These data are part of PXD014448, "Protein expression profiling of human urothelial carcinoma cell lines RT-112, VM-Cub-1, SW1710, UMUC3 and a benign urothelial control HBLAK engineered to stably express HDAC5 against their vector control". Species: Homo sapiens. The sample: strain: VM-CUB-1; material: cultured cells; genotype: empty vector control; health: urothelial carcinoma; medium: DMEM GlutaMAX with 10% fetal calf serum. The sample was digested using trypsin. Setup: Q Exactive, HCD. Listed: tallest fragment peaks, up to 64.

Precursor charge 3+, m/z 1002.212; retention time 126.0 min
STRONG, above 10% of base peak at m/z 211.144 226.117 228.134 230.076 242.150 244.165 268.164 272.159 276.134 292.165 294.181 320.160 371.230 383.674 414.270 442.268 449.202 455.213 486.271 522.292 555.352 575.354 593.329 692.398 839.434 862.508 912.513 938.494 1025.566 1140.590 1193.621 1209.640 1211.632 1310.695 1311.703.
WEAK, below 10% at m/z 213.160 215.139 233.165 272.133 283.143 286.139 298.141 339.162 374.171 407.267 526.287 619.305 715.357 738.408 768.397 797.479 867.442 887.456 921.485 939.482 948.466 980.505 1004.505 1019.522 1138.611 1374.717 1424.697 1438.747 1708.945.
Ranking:
- [+57.0215]-TIVAINKDPEAPIFQVADYGIVADLFK - likely, 75%
Measured neutral mass: 3003.614 Da
Ion assignments:
| m/z | ion |
|---|---|
| 211.144 | internal PI |
| 213.160 | internal IV |
| 228.134 | internal IN |
| 244.165 | a2 |
| 272.159 | b2 |
| 276.134 | internal FQ |
| 286.139 | internal VAD |
| 294.181 | y2 |
| 298.141 | internal PEA |
| 371.230 | b3 |
| 407.267 | y3 |
| 414.270 | a4 |
| 442.268 | b4 |
| 449.202 | internal VADY |
| 486.271 | internal PIFQ |
| 522.292 | y4 |
| 555.352 | b5 |
| 593.329 | y5 |
| 692.398 | y6 |
| 797.479 | b7 |
| 839.434 | b15-17(2+) |
| 862.508 | y8 |
| 912.513 | b8 |
| 1025.566 | y9 |
| 1138.611 | b10 |
| 1140.590 | y10 |
| 1193.621 | y11-18 |
| 1209.640 | b11 |
| 1211.632 | y11 |
| 1310.695 | y12 |
| 1311.703 | y12 13C |
| 1438.747 | y13 |